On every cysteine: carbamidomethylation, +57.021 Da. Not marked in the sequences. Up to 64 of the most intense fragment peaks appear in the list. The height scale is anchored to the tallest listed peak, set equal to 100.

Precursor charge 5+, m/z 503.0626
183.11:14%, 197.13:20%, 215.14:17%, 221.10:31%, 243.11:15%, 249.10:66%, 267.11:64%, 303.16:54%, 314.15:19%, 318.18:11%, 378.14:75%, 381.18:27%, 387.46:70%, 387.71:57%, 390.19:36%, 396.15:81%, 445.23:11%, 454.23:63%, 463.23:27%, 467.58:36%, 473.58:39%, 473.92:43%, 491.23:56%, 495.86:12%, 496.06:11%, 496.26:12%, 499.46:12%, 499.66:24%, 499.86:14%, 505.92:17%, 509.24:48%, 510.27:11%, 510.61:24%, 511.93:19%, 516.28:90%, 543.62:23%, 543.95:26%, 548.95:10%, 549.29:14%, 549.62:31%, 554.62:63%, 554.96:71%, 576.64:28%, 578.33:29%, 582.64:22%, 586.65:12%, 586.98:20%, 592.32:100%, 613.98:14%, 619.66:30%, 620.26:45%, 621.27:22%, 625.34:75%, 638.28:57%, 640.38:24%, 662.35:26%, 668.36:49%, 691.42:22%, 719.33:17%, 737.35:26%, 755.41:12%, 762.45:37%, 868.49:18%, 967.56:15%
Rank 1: EHEIEVIDQRLIEARRMMDK
Reliability: good
Modified residues: none
Chemical formula: C105H179N33O34S2
Monoisotopic mass: 2510.2734 Da
Error: +1.3 ppm
Intensity explained: 52%
From protein: YEATS domain-containing protein 2 (YEATS2, Q9ULM3)
Order not shown by the fragments: E1-H2, Q9-E13, A14-K20
Peak identities:
ion	m/z
b(2)-H2O	249.10
b(2)	267.11
y(7)+++	303.16
b(3)-H2O	378.14
b(3)	396.15
y(7)-H2O++	445.23
y(7)++	454.23
b(4)-H2O	491.23
p-H2O^5	499.46
p-NH3^5	499.66
p-NH3^5 M+1	499.86
b(4)	509.24
y(12)+++	516.28
y(13)+++	554.62
y(13)+++ M+1	554.96
y(14)+++	592.32
y(15)+++	625.34
b(5)	638.28
y(16)+++	668.36
b(6)-H2O	719.33
b(6)	737.35

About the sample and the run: This one is from Homo sapiens. Conditions of this sample: strain: U2OS; treatment: hydroxyurea; time: 24 h; extract: His10-SUMO-2 conjugate purification (denaturing). The digestion used trypsin. Spectra were acquired by HCD fragmentation.